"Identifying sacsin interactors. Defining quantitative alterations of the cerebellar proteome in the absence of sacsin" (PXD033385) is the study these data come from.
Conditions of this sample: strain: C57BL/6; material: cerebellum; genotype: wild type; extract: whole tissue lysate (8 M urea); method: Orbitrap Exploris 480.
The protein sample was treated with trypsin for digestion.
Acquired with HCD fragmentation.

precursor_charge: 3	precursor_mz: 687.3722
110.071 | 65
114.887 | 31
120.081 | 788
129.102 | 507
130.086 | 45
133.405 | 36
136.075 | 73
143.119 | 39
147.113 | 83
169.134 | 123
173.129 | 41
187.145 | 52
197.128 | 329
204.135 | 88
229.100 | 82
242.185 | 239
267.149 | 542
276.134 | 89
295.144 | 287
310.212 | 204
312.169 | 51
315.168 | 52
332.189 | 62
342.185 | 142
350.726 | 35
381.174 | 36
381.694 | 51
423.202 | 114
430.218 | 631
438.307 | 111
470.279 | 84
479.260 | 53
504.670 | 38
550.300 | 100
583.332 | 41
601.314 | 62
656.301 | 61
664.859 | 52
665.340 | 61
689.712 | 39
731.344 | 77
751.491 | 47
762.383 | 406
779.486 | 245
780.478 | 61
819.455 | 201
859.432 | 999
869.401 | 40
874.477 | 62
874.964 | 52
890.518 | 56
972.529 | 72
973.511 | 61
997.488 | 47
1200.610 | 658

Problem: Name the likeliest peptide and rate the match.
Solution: FFQPVLKPMLPPDAFQGK [99%]

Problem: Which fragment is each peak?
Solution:
120.08	imm(F)
129.10	y1-18
130.09	y1-17
147.11	y1
169.13	internal-PV-28
197.13	internal-PV
204.14	y2
229.10	internal-PM
242.19	internal-LK
267.15	a2
276.13	internal-FQ
295.14	b2
310.21	internal-PVL
315.17	y3-17
332.19	y3
342.19	internal-PML
381.69	y7(2+)
423.20	b3
430.22	y8(2+)
438.31	internal-PVLK
470.28	b8-18(2+)
479.26	y4
550.30	y5
601.31	b5-18
656.30	internal-PPDAFQ
664.86	y12(2+)
762.38	y7
819.46	y15(2+)
859.43	y8
874.48	y16-18(2+)
874.96	y16-17(2+)
972.53	y9
1200.61	y11

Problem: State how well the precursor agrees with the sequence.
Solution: Error in ppm: -0.8 (calculated m/z 687.3728).

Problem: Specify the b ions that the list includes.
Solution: b2 and b3.

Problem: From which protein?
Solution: 2,4-dienoyl-CoA reductase [(3E)-enoyl-CoA-producing], mitochondrial (Decr1, Q9CQ62, Mus musculus), residues 43 to 60.

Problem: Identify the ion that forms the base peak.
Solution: The ion observed at m/z 859.432 is y8. It represents the last 8 residues (PPDAFQGK), charge 1+.